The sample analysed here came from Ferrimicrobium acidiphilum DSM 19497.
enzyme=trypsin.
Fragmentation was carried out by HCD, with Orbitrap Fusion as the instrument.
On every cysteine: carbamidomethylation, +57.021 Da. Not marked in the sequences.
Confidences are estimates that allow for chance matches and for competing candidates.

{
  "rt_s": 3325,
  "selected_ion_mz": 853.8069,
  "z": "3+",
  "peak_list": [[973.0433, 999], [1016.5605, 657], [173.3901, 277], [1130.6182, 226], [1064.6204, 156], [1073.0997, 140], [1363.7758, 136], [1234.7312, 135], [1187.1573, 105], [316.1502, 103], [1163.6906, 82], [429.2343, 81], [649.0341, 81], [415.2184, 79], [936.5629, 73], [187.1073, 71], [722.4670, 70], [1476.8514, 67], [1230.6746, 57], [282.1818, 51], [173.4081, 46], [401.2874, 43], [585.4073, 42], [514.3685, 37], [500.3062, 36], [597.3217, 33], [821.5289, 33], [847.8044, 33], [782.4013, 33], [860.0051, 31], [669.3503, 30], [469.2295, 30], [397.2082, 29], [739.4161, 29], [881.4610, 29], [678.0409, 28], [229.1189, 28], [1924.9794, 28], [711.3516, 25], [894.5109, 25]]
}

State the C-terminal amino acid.
R (arginine).

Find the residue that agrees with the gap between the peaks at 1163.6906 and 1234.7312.
Observed difference: 71.0406. Matching residue: alanine (A). Residue mass: 71.0371.

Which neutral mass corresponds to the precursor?
2558.399 Da = 3 × (m/z − 1.00728).

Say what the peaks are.
y(3)	401.2874
y(4)	514.3685
y(5)	585.4073
y(6)	722.4670
y(7)	821.5289
y(8)	936.5629
y(9)	1064.6204
y(10)	1163.6906
y(11)	1234.7312
y(12)	1363.7758
y(13)	1476.8514
y(15)(2+)	860.0051
y(17)(2+)	973.0433
y(18)(2+)	1016.5605
y(19)(2+)	1073.0997
y(20)(2+)	1130.6182
y(21)(2+)	1187.1573
y(22)(2+)	1230.6746
b(2)	187.1073
b(4)	415.2184
b(3)-18	282.1818
b(4)-18	397.2082
b(6)-18	597.3217
parent-18(3+)	847.8044
LD internal	229.1189
SLD internal	316.1502
SLDL internal	429.2343
PEEL internal	469.2295
PEELLQ(deam) internal	711.3516

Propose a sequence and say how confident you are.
{"VSLDLSPEELLQ(deam)AVQDVHAIIIR": 0.99}

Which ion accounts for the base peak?
m/z 973.0433 is y(17)(2+): the last 17 residues (PEELLQAVQDVHAIIIR), charge 2+.

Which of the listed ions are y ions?
y3, y4, y5, y6, y7, y8, y9, y10, y11, y12, y13, y15, y17, y18, y19, y20, y21 and y22.

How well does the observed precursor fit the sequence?
The theoretical value, m/z 853.8058, yields a relative error of +1.3 ppm.

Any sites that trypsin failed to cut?
There are none.